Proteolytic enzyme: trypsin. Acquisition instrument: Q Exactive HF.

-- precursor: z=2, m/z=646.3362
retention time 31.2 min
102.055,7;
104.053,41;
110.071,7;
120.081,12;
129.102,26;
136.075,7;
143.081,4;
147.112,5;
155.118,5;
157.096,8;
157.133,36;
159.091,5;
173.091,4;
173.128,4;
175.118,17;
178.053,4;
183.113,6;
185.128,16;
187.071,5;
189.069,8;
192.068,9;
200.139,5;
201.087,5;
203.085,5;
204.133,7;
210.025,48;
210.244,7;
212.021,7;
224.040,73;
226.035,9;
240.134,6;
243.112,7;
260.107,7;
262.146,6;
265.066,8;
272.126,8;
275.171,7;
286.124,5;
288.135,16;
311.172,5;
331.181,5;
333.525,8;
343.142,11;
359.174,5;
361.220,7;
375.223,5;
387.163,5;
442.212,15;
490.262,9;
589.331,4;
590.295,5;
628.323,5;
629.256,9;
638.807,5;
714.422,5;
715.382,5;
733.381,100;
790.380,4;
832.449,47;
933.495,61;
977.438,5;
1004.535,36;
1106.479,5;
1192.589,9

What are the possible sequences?
VGMATVSGVEVSR
How sure: 0.99
Alternatives: none found

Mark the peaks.
175.12 is y1, 262.15 is y2, 361.22 is y3, 490.26 is y4, 589.33 is y5, 733.38 is y7, 832.45 is y8, 933.50 is y9, 1004.54 is y10, 1192.59 is y12, 157.10 is b2, 288.14 is b3, 359.17 is b4, 715.38 is y7-H2O, 442.21 is b5-H2O, 129.10 is a2, 331.18 is a4, 173.09 is internal-AT, 189.07 is internal-GM, 203.09 is internal-MA, 260.11 is internal-GMA, 102.06 is Imm-E, 104.05 is Imm-M